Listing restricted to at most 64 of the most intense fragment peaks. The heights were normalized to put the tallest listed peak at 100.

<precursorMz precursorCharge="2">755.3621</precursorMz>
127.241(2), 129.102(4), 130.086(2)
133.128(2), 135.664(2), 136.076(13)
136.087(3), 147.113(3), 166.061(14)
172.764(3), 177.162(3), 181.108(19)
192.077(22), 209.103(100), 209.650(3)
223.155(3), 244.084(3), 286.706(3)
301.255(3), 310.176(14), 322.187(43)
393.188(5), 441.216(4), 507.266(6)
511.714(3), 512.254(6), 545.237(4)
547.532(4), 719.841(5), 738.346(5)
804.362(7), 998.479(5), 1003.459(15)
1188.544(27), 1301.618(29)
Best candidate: AHINAAQYEAMYK
Match probability: 99%
Also possible: none
Elemental formula: C67H100N18O20S; Mass error: +1.0 ppm; Protein match: Acetyl-coenzyme A synthetase (acsA, A0A2K8UFN0); Position in protein: 17-29; Species: Candidatus Thiodictyon; Precursor neutral mass: 1508.710 Da; Order not fixed by the main ion series: N4-A5, A6-Q7, Y8-E9
Labelled peaks:
127.241(2) [?], 129.102(4) [y1-H2O], 130.086(2) [y1-NH3]
133.128(2) [?], 135.664(2) [?], 136.076(13) [imm. Y]
136.087(3) [?], 147.113(3) [y1], 166.061(14) [?]
172.764(3) [?], 177.162(3) [?], 181.108(19) [a2]
192.077(22) [?], 209.103(100) [b2], 209.650(3) [?]
223.155(3) [?], 244.084(3) [?], 286.706(3) [?]
301.255(3) [?], 310.176(14) [y2], 322.187(43) [b3]
393.188(5) [?], 441.216(4) [y3], 507.266(6) [b5]
511.714(3) [?], 512.254(6) [y4], 545.237(4) [?]
547.532(4) [?], 719.841(5) [y12++], 738.346(5) [?]
804.362(7) [y6], 998.479(5) [?], 1003.459(15) [y8]
1188.544(27) [y10], 1301.618(29) [y11]

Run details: Sample species: Candidatus Thiodictyon syntrophicum str. Cad16. Digestion enzyme: trypsin. MS instrument: Q Exactive | fragmentation: HCD.